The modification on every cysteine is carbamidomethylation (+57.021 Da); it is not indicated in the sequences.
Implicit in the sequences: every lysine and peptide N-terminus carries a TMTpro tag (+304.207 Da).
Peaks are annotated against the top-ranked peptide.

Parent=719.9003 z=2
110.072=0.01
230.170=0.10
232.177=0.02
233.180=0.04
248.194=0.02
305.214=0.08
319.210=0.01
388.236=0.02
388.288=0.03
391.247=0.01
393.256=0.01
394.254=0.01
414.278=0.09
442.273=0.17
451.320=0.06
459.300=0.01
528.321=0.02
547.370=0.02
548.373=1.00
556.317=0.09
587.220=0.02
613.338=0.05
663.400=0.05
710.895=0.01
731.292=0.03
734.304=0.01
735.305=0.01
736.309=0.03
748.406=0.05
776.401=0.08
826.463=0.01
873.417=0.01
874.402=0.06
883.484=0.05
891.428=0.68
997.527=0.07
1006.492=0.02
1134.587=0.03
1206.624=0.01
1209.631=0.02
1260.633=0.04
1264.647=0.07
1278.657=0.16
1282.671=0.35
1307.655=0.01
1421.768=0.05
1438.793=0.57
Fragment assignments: 451.320 (y1) | 548.373 (y2) | 663.400 (y3) | 826.463 (y4) | 883.484 (y5) | 997.527 (y6) | 442.273 (b1) | 556.317 (b2) | 613.338 (b3) | 776.401 (b4) | 891.428 (b5) | 873.417 (b5-18) | 874.402 (b5-17) | 414.278 (a1) | 528.321 (a2) | 748.406 (a4) | 710.895 (parent-18^2+) | 1438.793 (parent) | 110.072 (immonium H) | 305.214 (tag ion)
Matches: {"HNGYDPK": "99%"}
Theoretical neutral mass: 1437.7862 Da | Share of listed intensity explained: 73% | Cleavages seen: 6 of 6 | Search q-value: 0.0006 | From protein: Creatine kinase S-type, mitochondrial (CKMT2, A0A9F2N2V7) | Location: 131-137 | Residues whose order the peaks leave open: none

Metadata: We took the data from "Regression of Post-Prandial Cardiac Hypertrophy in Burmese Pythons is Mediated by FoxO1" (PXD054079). The sample derives from Python bivittatus. Experimental condition: material: heart ventricle tissue; mixed: pooled feeding timepoints (TMT multiplex). Protein digestion was performed with trypsin. Mass spectrometer: Q Exactive HF-X. Multiply charged fragments may be listed at their singly charged m/z, since the data were charge-deconvoluted.